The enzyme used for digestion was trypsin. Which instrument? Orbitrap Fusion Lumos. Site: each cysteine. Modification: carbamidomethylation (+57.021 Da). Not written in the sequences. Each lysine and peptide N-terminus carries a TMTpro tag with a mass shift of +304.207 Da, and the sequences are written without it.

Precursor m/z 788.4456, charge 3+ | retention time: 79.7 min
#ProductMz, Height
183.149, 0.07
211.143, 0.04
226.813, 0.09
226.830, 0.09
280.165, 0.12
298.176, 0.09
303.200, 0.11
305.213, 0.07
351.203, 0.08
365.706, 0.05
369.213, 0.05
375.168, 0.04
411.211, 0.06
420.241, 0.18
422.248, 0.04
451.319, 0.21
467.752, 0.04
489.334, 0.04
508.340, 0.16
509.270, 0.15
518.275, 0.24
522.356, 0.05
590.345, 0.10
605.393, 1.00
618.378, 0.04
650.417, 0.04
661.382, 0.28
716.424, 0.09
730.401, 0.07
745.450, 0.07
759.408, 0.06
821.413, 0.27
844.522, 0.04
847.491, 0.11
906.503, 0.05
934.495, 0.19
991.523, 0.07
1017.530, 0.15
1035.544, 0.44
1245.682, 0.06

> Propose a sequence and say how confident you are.
N[Deamidated]GLACITPISALNQPGK
Confidence: 0.99

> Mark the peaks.
451.319 y_1, 508.340 y_2, 605.393 y_3, 303.200 y_3^2+, 847.491 y_5, 420.241 b_1, 590.345 b_3, 661.382 b_4, 821.413 b_5, 934.495 b_6, 1035.544 b_7, 1245.682 b_9, 716.424 y_4-NH3, 1017.530 b_7-H2O, 906.503 a_6, 183.149 int(PI-CO), 211.143 int(PI), 280.165 int(PIS-H2O), 298.176 int(PIS), 369.213 int(PISA), 375.168 int(CIT), 305.213 tag ion

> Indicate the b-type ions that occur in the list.
b1, b3, b4, b5, b6, b7 and b9.

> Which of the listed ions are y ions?
y1, y2, y3 and y5.